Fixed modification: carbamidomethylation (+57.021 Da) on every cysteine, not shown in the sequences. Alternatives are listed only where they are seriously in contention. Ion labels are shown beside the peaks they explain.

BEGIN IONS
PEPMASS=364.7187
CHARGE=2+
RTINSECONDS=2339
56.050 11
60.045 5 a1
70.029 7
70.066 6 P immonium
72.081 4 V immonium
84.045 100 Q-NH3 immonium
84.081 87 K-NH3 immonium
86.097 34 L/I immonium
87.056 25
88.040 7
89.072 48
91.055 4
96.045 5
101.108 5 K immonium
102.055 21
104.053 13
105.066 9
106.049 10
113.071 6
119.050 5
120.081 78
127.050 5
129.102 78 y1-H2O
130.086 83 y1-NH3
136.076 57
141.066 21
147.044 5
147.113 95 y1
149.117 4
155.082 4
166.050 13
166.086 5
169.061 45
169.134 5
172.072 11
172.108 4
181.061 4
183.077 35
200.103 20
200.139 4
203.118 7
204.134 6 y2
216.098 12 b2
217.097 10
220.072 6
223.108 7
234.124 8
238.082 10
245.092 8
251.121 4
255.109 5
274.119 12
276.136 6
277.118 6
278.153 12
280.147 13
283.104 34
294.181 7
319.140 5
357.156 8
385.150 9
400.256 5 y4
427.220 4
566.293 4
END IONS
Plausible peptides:
  SQIPVGK	85%
PTMs: none
Error: +0.0 ppm
Share of listed intensity explained: 44%
From protein: Uncharacterized RNA methyltransferase SAV1897 (SAV1897, Q99SY9)
Species: Staphylococcus aureus
Stretches of unproven order: S1-Q2, P4-V5

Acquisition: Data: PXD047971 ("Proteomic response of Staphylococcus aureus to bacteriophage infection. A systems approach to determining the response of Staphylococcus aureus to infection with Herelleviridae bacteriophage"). The sample material stems from Staphylococcus aureus. Conditions of this sample: strain: SA191REV (sequence type 239); material: cells; medium: LB. The protease here was trypsin. Data were collected on Q Exactive HF.